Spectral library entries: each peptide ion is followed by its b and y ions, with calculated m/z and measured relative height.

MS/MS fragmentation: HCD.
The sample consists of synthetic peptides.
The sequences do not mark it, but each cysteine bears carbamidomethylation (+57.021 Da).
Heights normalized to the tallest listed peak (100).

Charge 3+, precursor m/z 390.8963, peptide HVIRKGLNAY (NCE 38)
182.081 | 100% y1
237.135 | 55% b2
253.118 | 9% y2
253.664 | 3% b4++
317.711 | 2% b5++
346.222 | 9% b6++
350.219 | 4% b3
402.764 | 13% b7++
459.785 | 13% b8++
495.304 | 2% b9++
506.320 | 3% b4
634.415 | 1% b5
691.436 | 3% b6
804.520 | 2% b7
918.563 | 1% b8

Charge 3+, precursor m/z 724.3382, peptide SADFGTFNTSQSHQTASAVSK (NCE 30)
147.113 | 17% y1
159.076 | 47% b2
234.145 | 41% y2
274.103 | 100% b3
333.213 | 10% y3
404.250 | 8% y4
421.172 | 11% b4
464.746 | 3% y9++
478.193 | 6% b5
491.282 | 12% y5
508.262 | 4% y10++
562.320 | 8% y6
579.241 | 4% b6
615.807 | 12% y12++
663.367 | 10% y7
666.331 | 19% y13++
723.353 | 42% y14++
791.426 | 12% y8
796.887 | 45% y15++
847.411 | 27% y16++
875.921 | 70% y17++
928.485 | 10% y9
949.456 | 23% y18++
1006.969 | 15% y19++
1015.517 | 16% y10
1143.575 | 6% y11
1230.607 | 14% y12
1331.655 | 5% y13

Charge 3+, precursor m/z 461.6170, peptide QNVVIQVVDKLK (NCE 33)
147.113 | 16% y1
194.650 | 1% y3++
243.109 | 16% b2
260.197 | 18% y2
301.697 | 10% y5++
342.177 | 33% b3
351.231 | 3% y6++
388.292 | 33% y3
415.261 | 13% y7++
441.246 | 43% b4
471.803 | 30% y8++
503.319 | 60% y4
521.337 | 15% y9++
554.330 | 20% b5
570.871 | 3% y10++
602.387 | 98% y5
682.388 | 6% b6
701.456 | 100% y6
829.514 | 34% y7
942.598 | 20% y8
1041.667 | 5% y9

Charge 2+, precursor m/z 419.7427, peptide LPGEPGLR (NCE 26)
175.119 | 2% y1
211.144 | 4% b2
221.642 | 1% y4++
268.166 | 1% b3
288.203 | 1% y2
345.224 | 1% y3
363.201 | 100% y7++
397.208 | 5% b4
442.277 | 14% y4
494.261 | 1% b5
571.320 | 2% y5
628.341 | 17% y6
725.394 | 10% y7

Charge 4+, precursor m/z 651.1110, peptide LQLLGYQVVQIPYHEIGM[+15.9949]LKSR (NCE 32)
175.119 | 4% y1
242.150 | 93% b2
262.151 | 3% y2
355.234 | 40% b3
390.246 | 2% y3
449.568 | 9% y11+++
468.318 | 4% b4
487.262 | 2% y12+++
525.340 | 5% b5
543.790 | 17% y9++
562.971 | 5% y14+++
625.322 | 6% y10++
673.848 | 100% y11++
688.403 | 7% b6
707.387 | 9% y6
730.390 | 26% y12++
794.419 | 21% y13++
816.461 | 7% b7
820.471 | 8% y7
843.953 | 46% y14++
893.488 | 28% y15++
915.530 | 6% b8
949.514 | 17% y8
957.517 | 13% y16++
1039.049 | 3% y17++
1067.559 | 13% y18++
1086.572 | 4% y9
1346.688 | 17% y11

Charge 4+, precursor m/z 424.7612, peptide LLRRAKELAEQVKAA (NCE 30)
161.092 | 15% y2
194.631 | 3% y4++
227.175 | 1% b2
258.661 | 3% y5++
270.192 | 2% b4++
289.187 | 63% y3
289.856 | 3% b7+++
323.182 | 1% y6++
327.550 | 10% b8+++
351.229 | 14% b9+++
369.758 | 12% b6++
383.277 | 1% b3
388.255 | 53% y4
394.244 | 22% b10+++
434.280 | 51% b7++
436.930 | 8% b11+++
490.822 | 46% b8++
516.314 | 24% y5
526.340 | 100% b9++
536.330 | 9% b14+++
539.378 | 1% b4
543.811 | 1% y10++
590.862 | 90% b10++
610.415 | 1% b5
645.357 | 9% y6
654.891 | 30% b11++
704.425 | 9% b12++
716.394 | 1% y7

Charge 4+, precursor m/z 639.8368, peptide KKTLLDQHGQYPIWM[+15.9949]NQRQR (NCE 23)
129.102 | 90% b2++
175.119 | 9% y1
257.197 | 27% b2
358.245 | 7% b3
482.782 | 32% b8++
511.293 | 12% b9++
575.322 | 14% b10++
577.283 | 31% y13+++
619.322 | 23% b15+++
619.969 | 75% y14+++
622.819 | 43% y9++
656.854 | 17% b11++
658.311 | 10% y15+++
696.006 | 11% y16+++
699.440 | 65% b6
704.351 | 25% y10++
733.701 | 18% y17+++
767.383 | 100% y18+++
768.380 | 27% y11++
796.891 | 40% y12++
810.082 | 97% y19+++
865.421 | 15% y13++

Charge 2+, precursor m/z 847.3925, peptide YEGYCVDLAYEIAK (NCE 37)
147.113 | 17% y1
218.150 | 30% y2
293.113 | 100% b2
331.234 | 26% y3
350.135 | 62% b3
460.277 | 19% y4
513.198 | 2% b4
623.340 | 23% y5
694.377 | 17% y6
807.461 | 10% y7
887.324 | 1% b7
922.488 | 18% y8
1021.556 | 9% y9
1071.445 | 1% b9
1181.587 | 7% y10
1344.650 | 1% y11
1401.672 | 3% y12

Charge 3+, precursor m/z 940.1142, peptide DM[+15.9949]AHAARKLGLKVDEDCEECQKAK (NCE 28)
218.150 | 36% y2
346.245 | 25% y3
474.303 | 19% y4
590.816 | 27% b11++
634.334 | 31% y5
654.864 | 100% b12++
704.398 | 50% b13++
761.912 | 60% b14++
763.377 | 21% y6
819.859 | 39% y13++
826.433 | 28% b15++
883.946 | 47% b16++
892.419 | 64% y7
904.911 | 23% y15++
1052.450 | 44% y8

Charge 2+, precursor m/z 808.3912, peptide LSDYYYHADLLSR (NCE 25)
175.119 | 10% y1
201.123 | 6% b2
262.151 | 13% y2
316.150 | 21% b3
375.235 | 9% y3
406.225 | 7% y7++
479.214 | 20% b4
487.756 | 12% y8++
488.319 | 32% y4
569.288 | 16% y9++
603.346 | 21% y5
642.277 | 21% b5
650.820 | 65% y10++
674.383 | 53% y6
708.333 | 39% y11++
751.849 | 40% y12++
805.340 | 14% b6
811.442 | 99% y7
942.399 | 22% b7
974.505 | 100% y8
1013.436 | 11% b8
1128.463 | 18% b9
1137.569 | 42% y9
1241.547 | 8% b10
1300.632 | 6% y10
1354.631 | 5% b11
1415.659 | 8% y11
1441.663 | 2% b12

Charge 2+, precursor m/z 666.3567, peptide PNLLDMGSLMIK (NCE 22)
147.113 | 26% y1
212.103 | 76% b2
325.187 | 71% b3
438.271 | 16% b4
553.298 | 55% b5
648.375 | 100% y6
779.415 | 24% y7
894.442 | 98% y8
1007.526 | 60% y9
1120.610 | 76% y10